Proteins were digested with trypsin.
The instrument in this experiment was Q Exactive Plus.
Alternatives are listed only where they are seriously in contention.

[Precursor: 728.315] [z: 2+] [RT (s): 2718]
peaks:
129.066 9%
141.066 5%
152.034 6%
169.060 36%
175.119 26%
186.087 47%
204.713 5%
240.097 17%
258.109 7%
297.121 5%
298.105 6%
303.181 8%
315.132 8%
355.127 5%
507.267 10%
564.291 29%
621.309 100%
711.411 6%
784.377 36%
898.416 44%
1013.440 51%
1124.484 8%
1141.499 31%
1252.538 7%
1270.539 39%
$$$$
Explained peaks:
* 169.060 = b2-NH3
* 175.119 = y1
* 186.087 = b2
* 240.097 = int QE-H2O
* 258.109 = int QE
* 297.121 = b3-H2O
* 298.105 = b3-NH3
* 303.181 = y2
* 315.132 = b3
* 507.267 = y4
* 564.291 = y5
* 621.309 = y6
* 784.377 = y7
* 898.416 = y8
* 1013.440 = y9
* 1124.484 = y10-NH3
* 1141.499 = y10
* 1252.538 = y11-H2O
* 1270.539 = y11
Proposed sequence: GQEQDNYGGGFQR, high
PTMs: none; Formula: C60H86N20O23; Explained intensity: 93%; Bond coverage: 10 of 12; Precursor neutral mass: 1454.615 Da; Specificity: one end was not made by the enzyme; Order not shown by the fragments: G1-Q2, G10-F11